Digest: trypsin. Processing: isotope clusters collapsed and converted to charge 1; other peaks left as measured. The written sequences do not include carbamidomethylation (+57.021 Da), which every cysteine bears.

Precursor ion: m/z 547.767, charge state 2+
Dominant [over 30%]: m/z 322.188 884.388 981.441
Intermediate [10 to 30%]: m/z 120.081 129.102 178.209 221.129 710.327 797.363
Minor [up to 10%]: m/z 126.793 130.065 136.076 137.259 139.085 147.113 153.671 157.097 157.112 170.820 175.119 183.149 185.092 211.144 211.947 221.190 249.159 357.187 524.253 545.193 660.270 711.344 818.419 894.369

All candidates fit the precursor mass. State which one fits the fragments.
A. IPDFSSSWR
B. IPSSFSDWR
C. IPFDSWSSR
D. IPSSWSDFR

Option D: IPSSWSDFR. Ion types: b and y; matched: 4 for A, 6 for B, 4 for C and 8 for D.

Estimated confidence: very strong, 99%
Ion assignments: 981.441 [y8], 884.388 [y7], 322.188 [y2], 797.363 [y6], 710.327 [y5], 120.081 [imm. F], 185.092 [internal PS], 211.144 [b2], 183.149 [a2], 524.253 [y4], 157.097 [internal PS-CO], 175.119 [y1]